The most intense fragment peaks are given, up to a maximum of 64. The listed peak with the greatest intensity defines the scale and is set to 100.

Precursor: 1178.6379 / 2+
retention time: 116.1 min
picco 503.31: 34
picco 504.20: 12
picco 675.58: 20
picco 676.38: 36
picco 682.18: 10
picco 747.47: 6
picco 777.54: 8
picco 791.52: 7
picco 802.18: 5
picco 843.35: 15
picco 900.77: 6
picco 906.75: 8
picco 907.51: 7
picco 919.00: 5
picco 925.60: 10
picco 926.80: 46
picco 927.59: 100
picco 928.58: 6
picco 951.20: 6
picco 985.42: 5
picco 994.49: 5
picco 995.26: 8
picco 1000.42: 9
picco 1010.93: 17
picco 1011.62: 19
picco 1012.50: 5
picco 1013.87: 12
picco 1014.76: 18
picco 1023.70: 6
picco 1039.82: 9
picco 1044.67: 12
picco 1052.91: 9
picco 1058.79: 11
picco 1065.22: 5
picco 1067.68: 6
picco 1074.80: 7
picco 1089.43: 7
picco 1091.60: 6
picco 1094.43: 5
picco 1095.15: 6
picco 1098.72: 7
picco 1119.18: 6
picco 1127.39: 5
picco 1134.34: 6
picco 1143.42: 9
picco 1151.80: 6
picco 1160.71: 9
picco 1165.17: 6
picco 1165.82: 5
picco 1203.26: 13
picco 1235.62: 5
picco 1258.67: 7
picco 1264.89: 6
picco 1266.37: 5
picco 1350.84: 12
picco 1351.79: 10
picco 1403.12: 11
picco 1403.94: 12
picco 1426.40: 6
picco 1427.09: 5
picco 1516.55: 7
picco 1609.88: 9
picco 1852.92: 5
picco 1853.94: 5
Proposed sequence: (tmtpro)-IDVDAPDIDIH(cam)GPDAK(tmtpro)
Estimated probability: 30%
Could also be: (tmtpro)-IDVDAPDIDIHGPD(cam)AK(tmtpro), 5%
These differ only in where the modification sits.
Observed mass: 2355.261 Da
Explained peaks, taking the likeliest candidate: 747.47 b4 | 791.52 y5 | 985.42 y6 | 1098.72 y7 | 1143.42 b8 | 1258.67 b9 | 1609.88 y12

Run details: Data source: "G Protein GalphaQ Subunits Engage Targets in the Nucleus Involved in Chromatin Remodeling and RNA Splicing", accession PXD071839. Species: Homo sapiens. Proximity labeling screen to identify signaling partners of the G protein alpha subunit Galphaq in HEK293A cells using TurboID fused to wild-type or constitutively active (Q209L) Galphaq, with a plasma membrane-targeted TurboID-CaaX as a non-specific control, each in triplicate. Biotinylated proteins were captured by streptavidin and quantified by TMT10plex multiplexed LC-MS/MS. Sample details: strain: HEK293A; material: cells; extract: streptavidin pulldown of biotinylated proteins; multiplexed conditions: Galphaq(Q209L)-TurboID, Galphaq(wild type)-TurboID, TurboID-CaaX control. The enzyme used for digestion was trypsin. Measured on Orbitrap Fusion (CID). Expect fragment mass errors of up to 0.5 m/z.